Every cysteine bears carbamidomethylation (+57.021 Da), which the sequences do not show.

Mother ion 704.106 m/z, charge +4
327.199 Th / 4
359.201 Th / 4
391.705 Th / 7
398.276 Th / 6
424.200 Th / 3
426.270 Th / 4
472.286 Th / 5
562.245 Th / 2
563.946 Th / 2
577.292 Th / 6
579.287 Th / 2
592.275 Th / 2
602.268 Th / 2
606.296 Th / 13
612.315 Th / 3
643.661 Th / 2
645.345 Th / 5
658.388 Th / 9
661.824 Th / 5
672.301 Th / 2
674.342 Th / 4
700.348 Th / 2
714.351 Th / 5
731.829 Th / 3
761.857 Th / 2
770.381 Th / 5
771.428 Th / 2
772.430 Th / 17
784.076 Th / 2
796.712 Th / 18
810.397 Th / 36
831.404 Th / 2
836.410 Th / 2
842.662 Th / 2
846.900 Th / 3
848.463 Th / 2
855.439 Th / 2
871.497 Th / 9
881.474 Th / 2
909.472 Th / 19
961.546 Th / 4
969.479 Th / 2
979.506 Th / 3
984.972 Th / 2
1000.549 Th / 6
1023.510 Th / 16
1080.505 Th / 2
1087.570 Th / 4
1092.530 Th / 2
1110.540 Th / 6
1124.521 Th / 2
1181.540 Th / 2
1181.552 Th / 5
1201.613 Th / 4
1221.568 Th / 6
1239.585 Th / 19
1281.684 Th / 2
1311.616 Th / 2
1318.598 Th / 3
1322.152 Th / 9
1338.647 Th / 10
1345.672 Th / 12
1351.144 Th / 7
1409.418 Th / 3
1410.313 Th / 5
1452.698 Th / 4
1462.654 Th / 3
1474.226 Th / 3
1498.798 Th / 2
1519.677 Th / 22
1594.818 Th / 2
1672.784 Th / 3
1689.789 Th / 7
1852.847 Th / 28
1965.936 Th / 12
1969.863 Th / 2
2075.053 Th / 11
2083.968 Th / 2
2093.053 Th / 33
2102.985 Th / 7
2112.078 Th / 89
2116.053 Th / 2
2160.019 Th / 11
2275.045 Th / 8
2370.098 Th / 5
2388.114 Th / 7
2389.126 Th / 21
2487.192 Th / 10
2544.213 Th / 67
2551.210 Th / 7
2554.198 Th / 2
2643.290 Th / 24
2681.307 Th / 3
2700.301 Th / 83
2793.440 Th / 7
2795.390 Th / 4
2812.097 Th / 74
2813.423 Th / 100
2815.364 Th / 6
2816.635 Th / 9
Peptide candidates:
  IGVGVIDGHIYAVGGSHGCIHHSSVER (prob. 99%)
Theoretical neutral mass: 2812.3827 Da; Explained intensity: 35%; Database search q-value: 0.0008; Measured neutral mass: 2812.395 Da; Residues the ladder does not order: A12-V13, G15-S16, C19-H21, S23-R27
Peak labels:
2700.301 y26
2544.213 y24
1852.847 y17
2643.290 y25
1519.677 y14
796.712 y22+++
1965.936 y18
2160.019 y20
2487.192 y23
1322.152 y25++
2275.045 y21
1689.789 y16
2102.985 y19
2388.114 y22
398.276 a5
577.292 y5
1181.552 y10
714.351 y6
2370.098 y22-H2O
426.270 b5
961.546 b10
327.199 b4
1672.784 y16-NH3
1318.598 y11
1462.654 y13
731.829 y13++
1080.505 y20++
1124.521 y9
848.463 b9

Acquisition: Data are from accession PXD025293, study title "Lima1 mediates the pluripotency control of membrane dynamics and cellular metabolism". The origin of the sample is Mus musculus. Sample details: treatment: proximity-dependent biotinylation of Lima1 interactors; extract: anti-biotin antibody enrichment of biotinylated peptides. The digesting enzyme was trypsin. The data come from timsTOF Pro. The peak lists were processed by MaxQuant, which moves fragments of known charge to their 1+ m/z.